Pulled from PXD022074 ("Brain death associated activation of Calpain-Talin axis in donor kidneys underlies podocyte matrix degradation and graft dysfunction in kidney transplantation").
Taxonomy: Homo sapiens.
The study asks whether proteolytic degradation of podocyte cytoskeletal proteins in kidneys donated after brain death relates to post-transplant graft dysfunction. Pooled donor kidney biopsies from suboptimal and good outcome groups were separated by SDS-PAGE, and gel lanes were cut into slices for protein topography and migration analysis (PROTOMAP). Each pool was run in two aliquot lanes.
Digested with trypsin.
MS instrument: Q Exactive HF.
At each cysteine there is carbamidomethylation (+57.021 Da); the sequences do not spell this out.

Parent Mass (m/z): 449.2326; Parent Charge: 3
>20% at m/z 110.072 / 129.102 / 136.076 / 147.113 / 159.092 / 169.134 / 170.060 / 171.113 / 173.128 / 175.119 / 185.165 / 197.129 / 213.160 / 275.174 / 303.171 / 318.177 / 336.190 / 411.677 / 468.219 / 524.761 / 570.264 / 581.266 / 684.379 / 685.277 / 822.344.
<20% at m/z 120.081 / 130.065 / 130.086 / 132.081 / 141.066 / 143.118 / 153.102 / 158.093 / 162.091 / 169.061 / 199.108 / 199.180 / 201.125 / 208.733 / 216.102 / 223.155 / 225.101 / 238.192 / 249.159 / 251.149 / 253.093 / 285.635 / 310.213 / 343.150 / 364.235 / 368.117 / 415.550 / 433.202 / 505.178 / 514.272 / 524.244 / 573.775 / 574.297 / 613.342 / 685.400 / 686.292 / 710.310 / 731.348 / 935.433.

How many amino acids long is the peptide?
Residue count: 11.

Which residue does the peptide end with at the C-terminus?
Arginine, i.e. R.

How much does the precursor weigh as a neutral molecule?
M = (m/z − 1.00728) × 3 = 1344.676 Da.

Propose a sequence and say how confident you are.
TPVLLHDHDE[+14.0157]R
Certainty: strong

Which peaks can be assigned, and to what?
y1+ (175.119); y2+ (318.177); y3+ (433.202); y4+ (570.264); y4++ (285.635); y5++ (343.150); y6+ (822.344); y6++ (411.677); y7+ (935.433); y7++ (468.219); y8++ (524.761); y9++ (574.297); y10+++ (415.550); b2+ (199.108); y1-NH3+ (158.093); a2+ (171.113); internal PVL (310.213); internal LLH (364.235); internal DHD (368.117); internal HDHD (505.178); Imm-H (110.072)